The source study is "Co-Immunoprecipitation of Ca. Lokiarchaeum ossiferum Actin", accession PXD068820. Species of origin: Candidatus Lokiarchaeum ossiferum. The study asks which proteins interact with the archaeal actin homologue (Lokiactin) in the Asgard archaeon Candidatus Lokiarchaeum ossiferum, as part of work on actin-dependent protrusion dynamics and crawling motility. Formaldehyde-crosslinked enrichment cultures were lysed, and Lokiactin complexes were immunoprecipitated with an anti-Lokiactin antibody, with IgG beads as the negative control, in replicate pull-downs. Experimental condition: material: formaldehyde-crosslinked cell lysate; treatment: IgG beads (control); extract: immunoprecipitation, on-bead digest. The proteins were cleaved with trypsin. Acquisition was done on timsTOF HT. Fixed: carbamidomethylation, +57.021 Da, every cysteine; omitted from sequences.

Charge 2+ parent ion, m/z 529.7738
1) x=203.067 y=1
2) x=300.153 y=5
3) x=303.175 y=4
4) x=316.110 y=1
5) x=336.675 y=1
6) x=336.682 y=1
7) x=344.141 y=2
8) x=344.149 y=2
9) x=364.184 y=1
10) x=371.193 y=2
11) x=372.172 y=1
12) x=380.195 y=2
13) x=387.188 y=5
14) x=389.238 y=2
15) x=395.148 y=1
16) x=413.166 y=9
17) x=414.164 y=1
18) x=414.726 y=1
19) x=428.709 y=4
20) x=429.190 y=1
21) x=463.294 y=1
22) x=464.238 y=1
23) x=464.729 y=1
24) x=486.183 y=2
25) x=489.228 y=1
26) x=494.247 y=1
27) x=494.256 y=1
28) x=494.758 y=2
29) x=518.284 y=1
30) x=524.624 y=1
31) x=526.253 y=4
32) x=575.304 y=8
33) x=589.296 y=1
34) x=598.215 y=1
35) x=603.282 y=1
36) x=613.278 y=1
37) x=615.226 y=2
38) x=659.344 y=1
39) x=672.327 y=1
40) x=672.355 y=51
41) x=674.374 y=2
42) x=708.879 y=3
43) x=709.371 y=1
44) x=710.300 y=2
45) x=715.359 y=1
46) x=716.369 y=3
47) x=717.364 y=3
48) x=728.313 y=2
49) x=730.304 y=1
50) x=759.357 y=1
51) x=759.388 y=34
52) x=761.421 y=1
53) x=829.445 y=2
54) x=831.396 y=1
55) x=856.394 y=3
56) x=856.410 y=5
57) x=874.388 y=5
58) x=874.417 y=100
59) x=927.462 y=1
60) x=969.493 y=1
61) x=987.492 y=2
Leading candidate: AIDSPGEEIK - very high
Modified residues: none
Formula: C45H75N11O18
Theoretical neutral mass: 1057.5292 Da
Precursor mass error: +3.7 ppm
Share of listed intensity explained: 77%
Cleavages seen: 7 of 9
Protein: DUF11 domain-containing protein (NEF87_004105, A0ABY6HWE5)
Position in protein: 51-60
Order not fixed by the main ion series: E8-K10
Explained peaks: 389.238 (y3); 518.284 (y4); 575.304 (y5); 672.355 (y6); 336.682 (y6 2+); 759.388 (y7); 380.195 (y7 2+); 874.417 (y8); 987.492 (y9); 494.256 (y9 2+); 300.153 (b3); 387.188 (b4); 371.193 (y7-H2O 2+); 856.410 (y8-H2O); 428.709 (y8-H2O 2+); 969.493 (y9-H2O); 203.067 (internal-DS); 413.166 (internal-PGEE); 526.253 (internal-PGEEI); 494.758 (y9 2+ 13C)